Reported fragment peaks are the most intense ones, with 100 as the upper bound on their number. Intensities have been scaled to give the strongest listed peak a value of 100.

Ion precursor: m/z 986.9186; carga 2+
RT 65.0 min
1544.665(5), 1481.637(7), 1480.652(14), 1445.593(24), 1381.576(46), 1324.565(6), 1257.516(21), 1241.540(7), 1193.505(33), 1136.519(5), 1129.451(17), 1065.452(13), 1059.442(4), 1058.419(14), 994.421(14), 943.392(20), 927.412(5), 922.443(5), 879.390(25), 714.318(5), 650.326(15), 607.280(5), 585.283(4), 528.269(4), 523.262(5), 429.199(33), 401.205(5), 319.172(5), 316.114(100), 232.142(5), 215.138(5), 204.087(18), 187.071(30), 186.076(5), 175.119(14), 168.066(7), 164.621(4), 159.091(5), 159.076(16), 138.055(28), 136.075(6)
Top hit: DAEIVGMGAADGGDTM(ox)FGSR
Confidence: 0.99
Formula: C79H125N23O32S2
Precursor error: -3.8 ppm
Explained intensity: 74%
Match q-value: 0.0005
Protein match: Myosin motor domain-containing protein (DPMN_026642, A0A9D4RDQ0)
Residues: 518-537
Neutral mass: 1971.823 Da
Residues the ladder does not order: D1-A2, G8-A9, G12-D14, T15-F17, G18-S19
Fragment ions:
159.076 → a(2)+
175.119 → y(1)+
187.071 → b(2)+
316.114 → b(3)+
319.172 → y(3)+
401.205 → a(4)+
429.199 → b(4)+
528.269 → b(5)+
585.283 → b(6)+
650.326 → y(6)-CH4SO+
714.318 → y(6)+
879.390 → y(9)-CH4SO+
943.392 → y(9)+
994.421 → y(10)-CH4SO+
1058.419 → y(10)+
1065.452 → y(11)-CH4SO+
1129.451 → y(11)+
1257.516 → y(13)+
1324.565 → y(14)-CH4SO+
1381.576 → y(15)-CH4SO+
1445.593 → y(15)+
1480.652 → y(16)-CH4SO+
1544.665 → y(16)+

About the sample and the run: The sample is from Dreissena polymorpha. The peptides come from proteins digested with trypsin. Mass spectrometer used: Q Exactive HF.